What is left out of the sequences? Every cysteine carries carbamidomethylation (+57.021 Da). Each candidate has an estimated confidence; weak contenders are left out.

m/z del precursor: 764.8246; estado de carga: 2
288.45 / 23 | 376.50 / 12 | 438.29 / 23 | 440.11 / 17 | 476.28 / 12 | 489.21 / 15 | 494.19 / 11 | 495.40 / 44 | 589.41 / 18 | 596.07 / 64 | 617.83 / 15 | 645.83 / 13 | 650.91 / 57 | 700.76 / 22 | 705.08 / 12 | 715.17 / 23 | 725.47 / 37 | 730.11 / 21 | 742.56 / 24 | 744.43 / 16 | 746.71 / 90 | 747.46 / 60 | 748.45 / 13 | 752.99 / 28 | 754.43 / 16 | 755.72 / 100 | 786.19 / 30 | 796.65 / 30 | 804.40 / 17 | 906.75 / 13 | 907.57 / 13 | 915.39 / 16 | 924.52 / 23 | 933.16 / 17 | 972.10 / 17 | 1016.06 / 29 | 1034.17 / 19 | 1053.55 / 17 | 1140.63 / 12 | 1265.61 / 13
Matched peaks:
438.29,y3 +PCR(+6.02)
495.40,y4 +G
596.07,y5 +T
725.47,y6 +E
796.65,y7 +A
924.52,y8 +Q
1053.55,y9 +E
1140.63,y10 +S
650.91,y11++ +C
700.76,y12++ +V
476.28,b4
804.40,b7 +EQA
907.57,y8-NH3
915.39,b8-H2O
755.72,prec-H2O++
Best candidate: EVCSEQAETGPCR(+6.02)
Match confidence: 99%
Modified residues: a heavy SILAC label on R13
Cleavages seen: 10 of 12

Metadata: Species sampled: Mus musculus. Sample conditions: strain: TtT/GF; material: cultured cells; silac mix: vehicle (light) and SB431542 TGFβ receptor I inhibitor (heavy); fraction: fraction 2. Protease: trypsin. Mass spectrometer used: LTQ Orbitrap. Expect fragment mass errors of up to 0.5 m/z.